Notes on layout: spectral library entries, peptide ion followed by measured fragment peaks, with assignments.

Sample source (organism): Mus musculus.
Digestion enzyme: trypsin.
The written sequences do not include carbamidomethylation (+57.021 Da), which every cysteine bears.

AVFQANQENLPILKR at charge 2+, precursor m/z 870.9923
101.071 20.2 "immonium Q"; 102.055 5.3 "immonium E"; 110.071 13.5; 120.081 100.0 "immonium F"; 126.055 6.7;
129.102 30.8; 130.086 5.9; 136.075 12.7; 138.055 11.6; 143.118 37.6 "a2";
147.112 11.5; 159.091 5.5; 165.102 30.0; 171.113 32.8 "b2"; 173.129 6.6;
175.119 79.2 "y1"; 197.129 5.6; 200.102 9.5 "internal-QA"; 201.123 19.4; 204.086 10.3;
211.143 5.6 "internal-LP"; 216.097 6.0; 228.133 8.0 "internal-NL"; 242.187 5.8 "internal-LK"; 259.108 6.4;
273.159 8.6; 276.134 69.0 "internal-FQ"; 296.086 17.5; 300.162 6.3; 303.212 19.0 "y2";
314.098 33.8; 318.182 20.2 "b3"; 325.186 9.1 "internal-NLP"; 332.107 19.6; 335.206 11.0;
347.170 13.7 "internal-FQA"; 348.184 14.2; 353.181 7.6; 372.150 6.2 "internal-NQE"; 398.170 8.5;
416.298 26.5 "y3"; 427.183 33.3; 444.185 5.4; 445.191 27.2; 446.236 15.1 "b4";
457.253 8.5; 489.284 6.0 "a5"; 517.274 12.3 "b5"; 544.258 13.2; 548.299 5.8;
609.405 10.4 "y5-NH3"; 612.850 7.1 "y10++"; 614.289 5.9 "b6-NH3"; 626.322 6.1; 626.434 93.6 "y5";
631.310 6.0 "b6"; 635.335 5.8; 648.366 10.8 "y11++"; 648.875 16.0; 694.886 7.0;
695.378 7.6; 703.401 7.0 "y12-H2O++"; 703.893 13.8 "y12-NH3++"; 712.403 6.0 "y12++"; 712.907 6.3 "y12++ iso1";
722.361 7.1; 739.516 20.0 "y6"; 760.395 6.5; 768.407 6.8; 768.922 11.4;
777.420 10.6 "y13-NH3++"; 785.931 26.9 "y13++"; 786.439 35.7 "y13++ iso1"; 853.396 6.9; 853.568 35.6 "y7";
854.424 8.4; 862.970 7.9; 937.458 11.9; 965.577 6.0 "y8-NH3"; 982.606 41.8 "y8";
1052.471 14.6; 1093.642 8.2 "y9-NH3"; 1094.620 5.7; 1099.514 5.5; 1110.660 28.6 "y9";
1115.549 9.0 "b10"; 1116.550 10.4 "b10 iso1"; 1172.696 6.4; 1199.554 36.9; 1207.676 15.2 "y10-NH3";
1224.707 67.4 "y10"; 1278.710 9.5 "y11-NH3"; 1279.708 12.7 "y11-NH3 iso1"; 1295.741 57.4 "y11"; 1297.722 5.5;
1298.615 15.5; 1406.783 7.5 "y12-NH3"; 1423.788 11.6 "y12"; 1570.843 5.6 "y13"; 1571.853 8.6 "y13 iso1"
Confidence: almost certain, 99%

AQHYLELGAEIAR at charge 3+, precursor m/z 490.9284
101.071 11.1 "immonium Q"; 102.055 15.4 "immonium E"; 110.072 16.7 "immonium H"; 112.087 2.5 "immonium R-NH3"; 120.081 14.8;
129.066 13.1 "internal-GA"; 129.102 11.7; 130.049 2.6; 130.065 6.3; 130.087 2.8;
132.081 7.8; 136.076 31.8 "immonium Y"; 143.117 3.6 "internal-LG-CO"; 147.112 5.7; 157.133 2.4 "internal-IA-CO";
158.091 4.7 "y1-NH3"; 159.078 2.3; 159.091 17.9; 170.060 22.9; 171.112 5.3 "internal-LG";
173.092 4.3 "internal-AE-CO"; 175.119 40.2 "y1"; 185.128 2.0 "internal-IA"; 189.756 2.1; 197.128 10.9;
199.180 2.8; 200.102 2.0 "b2"; 201.086 6.8 "internal-AE"; 201.123 2.0; 207.111 2.9;
212.497 1.9; 215.138 6.6 "internal-LE-CO"; 216.101 5.9; 225.122 2.2 "internal-LE-H2O"; 229.128 7.1 "y2-NH3";
242.151 2.1 "internal-LGA"; 243.133 4.6 "internal-LE"; 246.156 20.6 "y2"; 249.097 5.2; 249.158 3.2 "internal-YL-CO";
258.108 8.9 "internal-GAE"; 268.166 2.5; 271.107 4.7; 273.132 4.4 "internal-HY-CO"; 277.154 2.8 "internal-YL";
280.162 3.6 "y5++"; 284.645 3.0; 288.202 3.5; 293.160 13.7; 296.158 2.4;
299.103 3.0; 301.129 9.5 "internal-HY"; 302.120 3.1; 319.150 4.5 "b3-H2O"; 325.185 2.1;
337.161 25.1 "b3"; 338.160 3.6; 342.211 3.5 "y3-NH3"; 357.681 3.6; 359.240 36.7 "y3";
387.271 2.8; 396.202 3.8; 405.220 6.9; 406.209 2.2; 414.218 5.9;
442.228 2.4; 457.179 2.6; 470.271 9.2 "y4-H2O"; 471.268 2.8; 472.231 8.1 "a4";
482.734 2.9; 488.282 43.9 "y4"; 500.224 19.7 "b4"; 525.242 1.9; 531.314 2.6;
542.274 2.1 "internal-QHYL"; 543.256 9.6 "internal-HYLE"; 550.336 10.2; 559.318 26.6 "y5"; 568.295 2.7;
579.315 2.5; 585.306 3.6; 595.008 2.2; 598.325 4.6 "y6-H2O"; 613.306 16.3 "b5";
616.340 100.0 "y6"; 643.330 2.0; 654.289 3.3; 665.361 16.1; 671.326 2.9;
714.351 5.4 "a6"; 729.429 14.7 "y7"; 730.421 4.9; 742.349 34.1 "b6"; 776.395 4.9;
794.405 13.5; 799.370 6.0; 855.437 2.3 "b7"; 858.468 2.1 "y8"; 912.455 4.8 "b8"
Confidence: almost certain, 99%